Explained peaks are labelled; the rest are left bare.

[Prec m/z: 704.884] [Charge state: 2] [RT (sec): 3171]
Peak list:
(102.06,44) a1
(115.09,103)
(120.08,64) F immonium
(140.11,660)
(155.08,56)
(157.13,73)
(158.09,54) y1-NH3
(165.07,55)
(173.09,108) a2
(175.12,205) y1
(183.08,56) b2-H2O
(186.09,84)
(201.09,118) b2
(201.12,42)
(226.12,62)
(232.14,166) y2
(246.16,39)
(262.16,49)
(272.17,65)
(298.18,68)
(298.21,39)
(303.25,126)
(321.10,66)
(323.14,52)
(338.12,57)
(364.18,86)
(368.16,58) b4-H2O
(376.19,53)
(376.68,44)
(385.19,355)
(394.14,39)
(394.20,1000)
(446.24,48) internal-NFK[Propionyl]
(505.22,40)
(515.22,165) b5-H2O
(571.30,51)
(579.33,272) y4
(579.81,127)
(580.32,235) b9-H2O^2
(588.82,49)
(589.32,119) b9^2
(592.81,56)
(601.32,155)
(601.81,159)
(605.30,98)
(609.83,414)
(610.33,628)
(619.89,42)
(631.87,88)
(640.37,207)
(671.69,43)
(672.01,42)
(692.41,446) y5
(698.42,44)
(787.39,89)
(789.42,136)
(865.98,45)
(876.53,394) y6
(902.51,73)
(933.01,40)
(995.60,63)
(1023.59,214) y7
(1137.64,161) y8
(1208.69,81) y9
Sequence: EAANFK[Propionyl]LK[Propionyl]YGR, probability 90%
Modified residues: propionylation on K6 and propionylation on K8 | Chemical formula: C65H101N17O18 | Calculated monoisotopic mass: 1407.7510 Da | Matched intensity: 34% | Organism: Homo sapiens

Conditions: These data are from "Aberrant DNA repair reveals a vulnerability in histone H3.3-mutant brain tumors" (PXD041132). In terms of species, the sample is from Homo sapiens. Proteins were digested with trypsin. MS/MS on Q Exactive HF, fragmentation by HCD.